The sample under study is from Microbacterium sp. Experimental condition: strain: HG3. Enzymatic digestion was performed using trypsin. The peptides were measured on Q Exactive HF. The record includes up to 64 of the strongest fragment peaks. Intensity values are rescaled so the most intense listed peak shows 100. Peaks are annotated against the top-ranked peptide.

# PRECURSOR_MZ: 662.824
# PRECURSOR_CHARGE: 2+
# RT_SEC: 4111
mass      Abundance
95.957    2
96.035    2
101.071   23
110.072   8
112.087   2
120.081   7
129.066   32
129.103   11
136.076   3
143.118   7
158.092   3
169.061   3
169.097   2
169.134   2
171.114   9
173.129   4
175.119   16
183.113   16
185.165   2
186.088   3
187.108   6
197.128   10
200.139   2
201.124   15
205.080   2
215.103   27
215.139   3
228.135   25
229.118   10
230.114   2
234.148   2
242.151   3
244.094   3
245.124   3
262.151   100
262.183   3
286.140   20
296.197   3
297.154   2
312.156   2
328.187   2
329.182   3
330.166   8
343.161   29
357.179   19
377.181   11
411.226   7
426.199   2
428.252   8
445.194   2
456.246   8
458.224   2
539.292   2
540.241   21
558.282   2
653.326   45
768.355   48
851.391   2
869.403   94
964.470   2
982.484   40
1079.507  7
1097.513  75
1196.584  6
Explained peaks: [(101.071, "a2"), (112.087, "Imm-R-NH3"), (129.066, "b2"), (136.076, "Imm-Y"), (143.118, "AV-CO internal"), (158.092, "y1-NH3"), (171.114, "AV internal"), (175.119, "y1"), (187.108, "VD-CO internal"), (197.128, "LT-H2O internal"), (200.139, "a3"), (201.124, "DL-CO internal"), (215.103, "VD internal"), (215.139, "LT internal"), (228.135, "b3"), (229.118, "DL internal"), (245.124, "y2-NH3"), (262.151, "y2"), (286.140, "AVD internal"), (312.156, "DLT-H2O internal"), (328.187, "VDL internal"), (330.166, "DLT internal"), (343.161, "b4"), (377.181, "y3"), (426.199, "y7-H2O++"), (428.252, "a5"), (445.194, "DLTD internal"), (456.246, "b5"), (540.241, "y4"), (653.326, "y5"), (768.355, "y6"), (851.391, "y7-H2O"), (869.403, "y7"), (964.470, "y8-H2O"), (982.484, "y8"), (1079.507, "y9-H2O"), (1097.513, "y9"), (1196.584, "y10")]
Suggested sequence: GAVDLTDLYDSR
Estimated confidence: 0.99
Competing matches: none
Mods: none; Monoisotopic mass: 1323.6307 Da; Cleavages seen: 10 of 11; Precursor neutral mass: 1323.633 Da; Residues whose order the peaks leave open: G1-A2